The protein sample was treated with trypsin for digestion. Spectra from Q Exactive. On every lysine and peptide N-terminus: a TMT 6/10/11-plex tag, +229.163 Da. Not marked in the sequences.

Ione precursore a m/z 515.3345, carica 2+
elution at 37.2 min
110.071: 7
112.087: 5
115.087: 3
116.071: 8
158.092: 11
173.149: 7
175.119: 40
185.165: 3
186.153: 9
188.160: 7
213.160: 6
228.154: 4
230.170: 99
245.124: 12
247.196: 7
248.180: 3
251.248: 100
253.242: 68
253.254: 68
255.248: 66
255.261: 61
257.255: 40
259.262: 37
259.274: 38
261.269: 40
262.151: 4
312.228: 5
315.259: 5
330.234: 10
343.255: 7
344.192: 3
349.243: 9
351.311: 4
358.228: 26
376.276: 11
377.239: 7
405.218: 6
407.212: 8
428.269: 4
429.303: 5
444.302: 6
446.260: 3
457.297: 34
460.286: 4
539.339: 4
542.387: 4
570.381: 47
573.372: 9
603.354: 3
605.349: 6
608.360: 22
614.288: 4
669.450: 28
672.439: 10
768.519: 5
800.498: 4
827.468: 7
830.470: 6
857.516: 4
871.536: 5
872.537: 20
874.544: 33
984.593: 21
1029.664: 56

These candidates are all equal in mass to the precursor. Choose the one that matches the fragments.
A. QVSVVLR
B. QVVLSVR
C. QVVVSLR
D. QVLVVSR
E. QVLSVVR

QVLVVSR, labeled D. Matched b and y ions per candidate: 5 for A, 6 for B, 5 for C, 10 for D and 7 for E.

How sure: very high, 99%
Assignments: y1 (175.119), y2 (262.151), y4 (460.286), y5 (573.372), y6 (672.439), b1 (358.228), b2 (457.297), b3 (570.381), b4 (669.450), b5 (768.519), y1-NH3 (158.092), y2-NH3 (245.124), y3-NH3 (344.192), a1 (330.234), a2 (429.303), a3 (542.387), parent (1029.664), internal-VLV (312.228), imm R-NH3 (112.087), cleaved tag (230.170)